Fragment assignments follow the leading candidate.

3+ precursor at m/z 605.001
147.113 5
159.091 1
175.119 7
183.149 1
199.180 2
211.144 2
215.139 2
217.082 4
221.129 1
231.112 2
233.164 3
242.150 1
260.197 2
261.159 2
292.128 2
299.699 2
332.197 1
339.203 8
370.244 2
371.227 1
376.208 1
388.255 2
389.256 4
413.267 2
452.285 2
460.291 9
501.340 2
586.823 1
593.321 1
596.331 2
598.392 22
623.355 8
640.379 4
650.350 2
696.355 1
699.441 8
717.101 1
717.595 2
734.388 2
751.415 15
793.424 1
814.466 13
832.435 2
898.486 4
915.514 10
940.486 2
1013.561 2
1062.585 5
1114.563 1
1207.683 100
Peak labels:
598.392,y5
751.415,b6
814.466,y7
915.514,y8
460.291,b4
623.355,b5
699.441,y6
339.203,internal PLQ
1062.585,y9
147.113,y1
217.082,internal TD
389.256,b3
898.486,b7
233.164,internal FI-CO
501.340,y4
211.144,internal PL
370.244,y3-H2O
292.128,internal YQ
261.159,internal FI
734.388,b6-NH3
299.699,y5^2+
388.255,y3
260.197,y2
452.285,internal PLQI
242.150,internal LQ
371.227,y3-NH3
376.208,b6^2+
332.197,internal FIA
586.823,y10-H2O^2+
1114.563,b9
183.149,internal PL-CO
Best match: KFIAYQFTDTPLQIK
Match probability: 99%
PTMs: none | Molecular formula: C87H133N19O23 | Monoisotopic mass: 1811.9822 Da | Neutral mass: 1811.981 Da

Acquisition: Sample from Mus musculus. Sample details: material: RNA pull-down eluate from differentiated neuronal cell lysate; extract: desthiobiotinylated RNA affinity purification. Protease: trypsin. Recorded on Q Exactive HF. Note that fragments of known charge are reported as if singly charged.